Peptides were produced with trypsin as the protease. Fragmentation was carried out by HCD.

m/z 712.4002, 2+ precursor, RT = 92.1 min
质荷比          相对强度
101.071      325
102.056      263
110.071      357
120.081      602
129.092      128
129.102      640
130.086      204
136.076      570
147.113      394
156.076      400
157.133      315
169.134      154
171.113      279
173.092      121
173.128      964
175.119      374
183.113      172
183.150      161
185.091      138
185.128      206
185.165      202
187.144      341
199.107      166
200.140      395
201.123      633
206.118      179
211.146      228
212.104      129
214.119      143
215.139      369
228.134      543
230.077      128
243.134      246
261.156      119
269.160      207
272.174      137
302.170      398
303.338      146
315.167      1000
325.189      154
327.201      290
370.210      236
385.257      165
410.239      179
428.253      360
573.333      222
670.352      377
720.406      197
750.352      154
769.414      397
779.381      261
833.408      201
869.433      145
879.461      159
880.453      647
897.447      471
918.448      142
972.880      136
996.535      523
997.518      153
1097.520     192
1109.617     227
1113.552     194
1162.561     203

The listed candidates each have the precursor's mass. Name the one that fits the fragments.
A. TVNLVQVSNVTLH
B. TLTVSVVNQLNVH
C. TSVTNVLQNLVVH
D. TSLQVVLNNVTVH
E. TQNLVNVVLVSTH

Candidate A. A count of matched b and y ions gives 10 for A, 2 for B, 1 for C, 2 for D and 3 for E.

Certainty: high
Peak labels: 156.08 is y1, 269.16 is y2, 370.21 is y3, 670.35 is y6, 769.41 is y7, 996.54 is y9, 1109.62 is y10, 201.12 is b2, 315.17 is b3, 428.25 is b4, 879.46 is y8-H2O, 880.45 is y8-NH3, 183.11 is b2-H2O, 410.24 is b4-H2O, 173.13 is a2, 327.20 is int VNL, 101.07 is immonium Q, 110.07 is immonium H